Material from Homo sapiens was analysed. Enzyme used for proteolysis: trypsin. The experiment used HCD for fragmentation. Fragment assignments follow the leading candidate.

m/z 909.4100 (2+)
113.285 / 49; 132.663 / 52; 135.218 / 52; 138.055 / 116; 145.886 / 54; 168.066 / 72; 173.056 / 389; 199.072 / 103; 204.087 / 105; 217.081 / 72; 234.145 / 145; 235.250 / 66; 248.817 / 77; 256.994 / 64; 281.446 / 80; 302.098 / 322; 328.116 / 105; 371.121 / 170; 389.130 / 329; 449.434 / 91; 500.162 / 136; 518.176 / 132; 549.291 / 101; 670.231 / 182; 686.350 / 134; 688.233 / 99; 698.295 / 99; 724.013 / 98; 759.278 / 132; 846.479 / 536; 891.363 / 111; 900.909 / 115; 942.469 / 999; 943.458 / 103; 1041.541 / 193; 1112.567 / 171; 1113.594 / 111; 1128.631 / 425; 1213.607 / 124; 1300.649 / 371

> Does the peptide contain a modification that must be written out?
Yes, it bears carbamylation on the N-terminus.

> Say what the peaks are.
y2 = 234.145; y5 = 549.291; y6 = 686.350; y9 = 942.469; y10 = 1041.541; y11 = 1112.567; y12 = 1213.607; y13 = 1300.649; b1 = 173.056; b2 = 302.098; b3 = 389.130; b4 = 518.176; b3-H2O = 371.121; b4-H2O = 500.162; b6-H2O = 688.233; b7-H2O = 759.278; precursor-NH3^2+ = 900.909; internal-ES-H2O = 199.072; internal-ES = 217.081

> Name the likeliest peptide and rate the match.
(carb)-EESESTAVGQAHSDISK - 0.99